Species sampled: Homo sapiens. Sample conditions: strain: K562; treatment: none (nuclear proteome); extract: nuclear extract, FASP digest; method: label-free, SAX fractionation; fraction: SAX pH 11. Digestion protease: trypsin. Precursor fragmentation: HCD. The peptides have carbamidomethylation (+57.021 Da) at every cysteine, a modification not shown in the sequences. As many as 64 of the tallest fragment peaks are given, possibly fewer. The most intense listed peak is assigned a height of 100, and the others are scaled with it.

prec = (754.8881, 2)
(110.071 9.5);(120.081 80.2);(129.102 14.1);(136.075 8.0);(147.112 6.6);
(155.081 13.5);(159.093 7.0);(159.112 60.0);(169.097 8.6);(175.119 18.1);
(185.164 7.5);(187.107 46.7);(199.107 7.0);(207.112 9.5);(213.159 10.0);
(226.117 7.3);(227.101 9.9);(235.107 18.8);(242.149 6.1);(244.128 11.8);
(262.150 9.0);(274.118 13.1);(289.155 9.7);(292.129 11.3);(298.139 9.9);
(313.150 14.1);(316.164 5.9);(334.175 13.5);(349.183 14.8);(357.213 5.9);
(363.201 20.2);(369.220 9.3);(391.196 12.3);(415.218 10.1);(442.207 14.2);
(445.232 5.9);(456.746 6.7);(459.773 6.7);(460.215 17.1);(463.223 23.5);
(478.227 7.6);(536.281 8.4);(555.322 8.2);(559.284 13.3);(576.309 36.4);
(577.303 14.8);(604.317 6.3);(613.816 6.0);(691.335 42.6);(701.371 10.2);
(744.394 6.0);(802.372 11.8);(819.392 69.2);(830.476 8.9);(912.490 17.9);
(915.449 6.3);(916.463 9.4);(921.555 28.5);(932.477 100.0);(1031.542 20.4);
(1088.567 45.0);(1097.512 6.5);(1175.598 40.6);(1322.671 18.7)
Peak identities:
y8 932.477
immonium F 120.081
y7 819.392
a2 159.112
b2 187.107
y10 1088.567
y6 691.335
y11 1175.598
y5 576.309
y4 463.223
y9 1031.542
int. FS 235.107
y12 1322.671
y1 175.119
b5-H2O 460.215
y3 349.183
b3 334.175
b6-H2O 559.284
int. FSG-H2O 274.118
int. VFSG 391.196
int. SGV 244.128
y7-NH3 802.372
int. FSG 292.129
int. VL 213.159
int. FS-CO 207.112
y2 262.150
b2-H2O 169.097
b5 478.227
int. VL-CO 185.164
int. SGV-H2O 226.117
b9-H2O 915.449
int. LQ 242.149
b3-H2O 316.164
int. SGVL 357.213
Possible identities:
- SVFSGVLQDINSSR [almost certain, 99%]
Formula: C64H105N19O23
Monoisotopic mass: 1507.7631 Da
Share of listed intensity explained: 72%
Bonds covered: 12 of 13
Protein match: Zinc finger transcription factor Trps1 (TRPS1, Q9UHF7)
Location: 285-298
Taxon: Homo sapiens
Precursor neutral mass: 1507.762 Da
Order taken from the database: S1-V2